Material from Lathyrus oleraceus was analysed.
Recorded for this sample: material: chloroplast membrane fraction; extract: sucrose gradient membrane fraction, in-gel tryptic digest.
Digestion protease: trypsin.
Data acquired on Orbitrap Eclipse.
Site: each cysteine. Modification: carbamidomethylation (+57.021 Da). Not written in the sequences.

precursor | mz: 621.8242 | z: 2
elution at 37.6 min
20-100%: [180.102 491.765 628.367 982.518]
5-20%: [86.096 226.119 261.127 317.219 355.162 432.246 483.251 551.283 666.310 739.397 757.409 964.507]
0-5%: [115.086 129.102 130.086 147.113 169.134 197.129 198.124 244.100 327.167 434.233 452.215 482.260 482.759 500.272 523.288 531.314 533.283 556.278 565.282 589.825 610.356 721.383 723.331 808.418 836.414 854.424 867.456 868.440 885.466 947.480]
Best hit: IM[Oxidation]PQEPVN[Deamidated]GLK
Confidence in the match: very strong
Close rivals: none
Modified residues: oxidation on M2 and deamidation on N8 | Elemental formula: C54H91N13O18S | Monoisotopic mass: 1241.6326 Da | Mass error: +1.0 ppm | Explained intensity: 73% | Backbone bonds with an ion: 9 of 10 | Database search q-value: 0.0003 | Species: Pisum sativum | Measured neutral mass: 1241.634 Da | Residues whose order the peaks leave open: G9-L10
Annotated peaks: immonium L/I = 86.096 | y1-H2O = 129.102 | y1-NH3 = 130.086 | y1 = 147.113 | b2-CH4SO = 197.129 | int PQ-CO = 198.124 | int PQ = 226.119 | b2 = 261.127 | y3 = 317.219 | int PQE = 355.162 | y4 = 432.246 | y8-H2O^2+ = 434.233 | int PQEP = 452.215 | int PVN[Deamidated]GL = 482.260 | y9-H2O^2+ = 482.759 | y9-NH3^2+ = 483.251 | y9^2+ = 491.765 | y5 = 531.314 | y10-CH4SO^2+ = 533.283 | b5-CH4SO = 551.283 | y10-H2O^2+ = 556.278 | y10^2+ = 565.282 | prec-CH4SO^2+ = 589.825 | y6 = 628.367 | int PQEPVN[Deamidated] = 666.310 | y7-H2O = 739.397 | y7 = 757.409 | y8-H2O = 867.456 | y8-NH3 = 868.440 | y8 = 885.466 | y9-H2O = 964.507 | y9 = 982.518